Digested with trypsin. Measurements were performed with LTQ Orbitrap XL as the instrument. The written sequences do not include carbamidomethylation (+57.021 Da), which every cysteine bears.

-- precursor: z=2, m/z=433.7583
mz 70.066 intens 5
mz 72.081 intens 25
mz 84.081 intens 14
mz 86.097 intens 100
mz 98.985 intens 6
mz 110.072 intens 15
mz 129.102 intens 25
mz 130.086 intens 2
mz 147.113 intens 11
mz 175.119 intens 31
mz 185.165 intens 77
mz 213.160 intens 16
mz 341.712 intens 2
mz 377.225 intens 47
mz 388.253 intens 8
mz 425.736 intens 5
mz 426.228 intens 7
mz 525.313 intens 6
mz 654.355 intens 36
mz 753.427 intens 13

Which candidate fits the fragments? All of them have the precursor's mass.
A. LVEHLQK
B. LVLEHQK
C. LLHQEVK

A, peptide LVEHLQK. Looking at matched b and y ions, we get 6 for A, 4 for B and 2 for C.

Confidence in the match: 99%
Marked peaks: imm(V) 72.081 | imm(K-NH3) 84.081 | imm(L/I) 86.097 | imm(H) 110.072 | y1-H2O 129.102 | y1-NH3 130.086 | y1 147.113 | a2 185.165 | b2 213.160 | y3 388.253 | y4 525.313 | y5 654.355 | y6 753.427